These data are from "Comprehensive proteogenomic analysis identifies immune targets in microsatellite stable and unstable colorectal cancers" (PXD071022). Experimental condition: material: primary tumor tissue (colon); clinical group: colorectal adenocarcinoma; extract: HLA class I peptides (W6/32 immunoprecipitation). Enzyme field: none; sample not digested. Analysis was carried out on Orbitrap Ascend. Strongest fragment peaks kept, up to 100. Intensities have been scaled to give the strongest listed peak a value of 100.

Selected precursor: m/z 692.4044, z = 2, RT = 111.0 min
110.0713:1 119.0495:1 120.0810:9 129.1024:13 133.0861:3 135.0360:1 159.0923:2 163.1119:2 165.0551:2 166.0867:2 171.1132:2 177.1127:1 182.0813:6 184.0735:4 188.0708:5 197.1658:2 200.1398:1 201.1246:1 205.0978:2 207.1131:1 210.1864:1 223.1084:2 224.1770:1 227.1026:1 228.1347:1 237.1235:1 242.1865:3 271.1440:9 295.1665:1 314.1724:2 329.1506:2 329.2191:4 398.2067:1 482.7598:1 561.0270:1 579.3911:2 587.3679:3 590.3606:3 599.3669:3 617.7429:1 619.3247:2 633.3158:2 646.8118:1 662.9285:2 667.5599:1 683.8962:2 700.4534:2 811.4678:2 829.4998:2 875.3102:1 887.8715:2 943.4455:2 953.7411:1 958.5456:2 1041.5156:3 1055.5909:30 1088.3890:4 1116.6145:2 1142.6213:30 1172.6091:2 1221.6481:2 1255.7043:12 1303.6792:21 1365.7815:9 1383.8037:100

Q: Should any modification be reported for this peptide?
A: No modifications to list.

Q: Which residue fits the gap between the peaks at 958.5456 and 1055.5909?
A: The residue matching the gap of 97.0453 is proline (P), residue mass 97.0528.

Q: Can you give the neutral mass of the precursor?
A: Mass (neutral) 1382.794 Da, computed as (m/z − 1.00728) × 2.

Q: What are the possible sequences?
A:
* KLSPEELLLRW [99%]

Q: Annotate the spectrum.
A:
imm(W) 159.0923
y1 205.0978
b2-H2O 224.1770
b2 242.1865
b3 329.2191
y4 587.3679
b10 2+ 590.3606
precursor-NH3 2+ 683.8962
y5 700.4534
y6 829.4998
y7 958.5456
y8 1055.5909
y9 1142.6213
y10 1255.7043
precursor 1383.8037

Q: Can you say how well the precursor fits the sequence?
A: Theory gives m/z 692.4034; the error is then +1.5 ppm.

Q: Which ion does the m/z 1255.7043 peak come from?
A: m/z 1255.7043 is due to y10, that is, the last 10 residues (LSPEELLLRW), charge 1+.

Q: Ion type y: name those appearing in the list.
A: y1, y4, y5, y6, y7, y8, y9 and y10.

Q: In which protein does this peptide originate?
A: Plastin-1 (PLS1, Q14651), residues 265 to 275; the same sequence is also encoded elsewhere (other genes: 2).